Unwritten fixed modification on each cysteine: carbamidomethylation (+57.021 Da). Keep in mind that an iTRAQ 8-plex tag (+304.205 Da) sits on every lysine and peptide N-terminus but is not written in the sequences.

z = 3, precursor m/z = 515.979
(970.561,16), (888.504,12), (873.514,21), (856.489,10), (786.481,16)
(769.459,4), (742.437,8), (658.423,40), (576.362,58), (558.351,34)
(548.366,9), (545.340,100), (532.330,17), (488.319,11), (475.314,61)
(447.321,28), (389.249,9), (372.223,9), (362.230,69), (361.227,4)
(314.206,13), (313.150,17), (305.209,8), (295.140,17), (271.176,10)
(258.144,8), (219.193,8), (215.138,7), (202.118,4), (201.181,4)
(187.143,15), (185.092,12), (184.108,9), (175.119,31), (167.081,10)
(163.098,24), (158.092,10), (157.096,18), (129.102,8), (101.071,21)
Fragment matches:
y1 +R 175.119
y3 +TL 389.249
y4 +V 488.319
y5 +G 545.340
y6 +I 658.423
y7 +Q 786.481
y8 +S 873.514
y9 +P 970.561
b1 +G 362.230
b2 +L 475.314
b3 +T 576.362
b6 +PSQ 888.504
y1-NH3 158.092
y2-NH3 271.176
y3-NH3 372.223
y7-NH3 769.459
y8-NH3 856.489
b3-H2O 558.351
b5-H2O 742.437
a2 447.321
a3 548.366
internal GV-CO 129.102
internal GV 157.096
internal PS-H2O 167.081
internal PS 185.092
internal LT-CO 187.143
internal LT 215.138
internal GVT 258.144
internal PSQ-H2O 295.140
internal PSQ 313.150
internal VTL 314.206
Imm-Q 101.071
cleaved tag 305.209
Putative IDs:
#1 GLTPSQIGVTLR (very strong)
Molecular formula: C61[13C]7H120N19[15N]O20; Matched intensity: 91%; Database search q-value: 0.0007; Measured neutral mass: 1544.915 Da

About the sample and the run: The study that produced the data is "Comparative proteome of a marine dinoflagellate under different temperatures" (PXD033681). Material from Prorocentrum donghaiense was analysed. The sample: material: cells; medium: K medium in filtered seawater (30 psu); itraq mix: 19, 22, 25 and 28 °C, two biological replicates each. Protein digestion was performed with trypsin. For these measurements the instrument was Q Exactive and fragmentation was done by HCD.